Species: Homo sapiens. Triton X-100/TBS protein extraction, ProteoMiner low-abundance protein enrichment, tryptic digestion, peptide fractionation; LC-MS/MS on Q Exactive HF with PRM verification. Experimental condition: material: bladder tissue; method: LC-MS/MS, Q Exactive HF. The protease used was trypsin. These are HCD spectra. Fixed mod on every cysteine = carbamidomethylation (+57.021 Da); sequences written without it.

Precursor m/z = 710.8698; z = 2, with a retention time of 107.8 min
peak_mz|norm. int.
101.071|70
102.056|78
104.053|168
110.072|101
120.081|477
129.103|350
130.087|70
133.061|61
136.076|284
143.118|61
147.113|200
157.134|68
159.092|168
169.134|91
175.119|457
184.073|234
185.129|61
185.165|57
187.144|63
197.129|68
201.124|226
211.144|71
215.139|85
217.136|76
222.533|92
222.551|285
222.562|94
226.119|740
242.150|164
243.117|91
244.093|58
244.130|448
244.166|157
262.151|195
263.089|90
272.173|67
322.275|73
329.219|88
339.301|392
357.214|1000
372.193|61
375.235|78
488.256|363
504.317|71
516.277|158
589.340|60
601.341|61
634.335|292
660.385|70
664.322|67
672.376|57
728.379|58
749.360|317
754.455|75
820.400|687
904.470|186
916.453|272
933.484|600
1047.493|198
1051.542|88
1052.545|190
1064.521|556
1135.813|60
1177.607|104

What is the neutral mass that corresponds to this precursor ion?
1419.725 Da, found by subtracting 1.00728 from the m/z and multiplying the difference by 2.

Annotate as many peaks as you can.
175.12 [y1]; 262.15 [y2]; 375.24 [y3]; 634.34 [y5]; 749.36 [y6]; 820.40 [y7]; 933.48 [y8]; 1064.52 [y9]; 1177.61 [y10]; 244.13 [b2]; 357.21 [b3]; 488.26 [b4]; 601.34 [b5]; 672.38 [b6]; 916.45 [y8-NH3]; 1047.49 [y9-NH3]; 226.12 [b2-H2O]; 329.22 [a3]; 157.13 [internal-LA-CO]; 185.13 [internal-LA]; 201.12 [internal-IS]; 244.09 [internal-DQ]; 101.07 [imm. Q]; 104.05 [imm. M]

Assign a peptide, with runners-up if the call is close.
(+43.01)-TVLMLADQMISR
Confidence: very high
Next best: none close

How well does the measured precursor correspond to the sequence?
Against the calculated m/z of 710.8680, the error is +2.6 ppm.

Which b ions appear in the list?
b2, b3, b4, b5 and b6.

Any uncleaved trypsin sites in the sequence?
None.

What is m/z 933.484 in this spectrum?
At m/z 933.484 the ion is y8, which denotes the last 8 residues (LADQMISR), charge 1+.